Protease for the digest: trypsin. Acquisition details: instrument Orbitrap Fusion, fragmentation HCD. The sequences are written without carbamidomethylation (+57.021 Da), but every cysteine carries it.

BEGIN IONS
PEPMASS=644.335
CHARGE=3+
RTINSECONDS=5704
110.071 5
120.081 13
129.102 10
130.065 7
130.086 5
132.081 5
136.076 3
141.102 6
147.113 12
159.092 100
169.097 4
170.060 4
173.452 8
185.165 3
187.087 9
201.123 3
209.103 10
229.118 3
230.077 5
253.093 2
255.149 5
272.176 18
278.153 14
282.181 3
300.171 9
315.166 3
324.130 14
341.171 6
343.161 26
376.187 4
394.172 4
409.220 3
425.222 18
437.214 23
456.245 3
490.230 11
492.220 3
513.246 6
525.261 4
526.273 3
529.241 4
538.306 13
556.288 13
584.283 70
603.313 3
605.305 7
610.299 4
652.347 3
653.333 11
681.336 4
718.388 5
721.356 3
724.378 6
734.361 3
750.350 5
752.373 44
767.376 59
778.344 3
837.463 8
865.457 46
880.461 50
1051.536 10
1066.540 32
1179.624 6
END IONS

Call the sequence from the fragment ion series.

For precursor m/z 644.335 and charge 3+: neutral mass 1929.983 Da.

For the y series, read from the C-terminus and start from water plus a proton (19.018):
y1 147.113: +128.095 = K
y2 278.153: +131.040 = M
y3 425.222: +147.069 = F
y4 538.306: +113.084 = L/I
y5 653.333: +115.027 = D
y6 767.376: +114.043 = N
y7 880.461: +113.085 = L/I
y8 1066.540: +186.079 = W
y9 1179.624: +113.084 = L/I
Beyond the last y ion, up to the whole peptide (MH+): 751.37 = an unresolved gap

Stepping through the b ions from the N-terminus, beginning from a proton (1.007):
b2 209.103: +208.096 = a gap that fits A + H (order open)
b3 324.130: +115.027 = D
b4 437.214: +113.084 = L/I
b5 584.283: +147.069 = F
b6 681.336: +97.053 = P
b7 752.373: +71.037 = A
b8 865.457: +113.084 = L/I
b9 1051.536: +186.079 = W

Together the steps give (208.096 Da)DLFPALWLNDLFMK, with each open stretch written as its mass. Any L could be I.

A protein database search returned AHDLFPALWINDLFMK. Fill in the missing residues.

Gap 208.096 -> AH (208.096)
Peptide mass: 1929.981 Da (calculated).

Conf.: 99%
Labelled peaks:
110.071  immonium H
120.081  immonium F
129.102  y1-H2O
130.086  y1-NH3
141.102  int(PA-CO)
147.113  y1
159.092  immonium W
169.097  int(PA)
201.123  int(DL-CO)
209.103  b2
229.118  int(DL)
230.077  int(ND)
253.093  int(HD)
272.176  int(LW-CO)
278.153  y2
282.181  int(PAL)
300.171  int(LW)
324.130  b3
341.171  b6^2
343.161  int(IND)
376.187  int(DLF)
409.220  a4
425.222  y3
437.214  b4
456.245  int(INDL)
490.230  int(NDLF)
513.246  int(HDLF)
525.261  y8-NH3^2
526.273  b9^2
529.241  int(WIND)
538.306  y4
556.288  a5
584.283  b5
653.333  y5
681.336  b6
724.378  a7
734.361  b7-H2O
750.350  y6-NH3
752.373  b7
767.376  y6
837.463  a8
865.457  b8
880.461  y7
1051.536  b9
1066.540  y8
1179.624  y9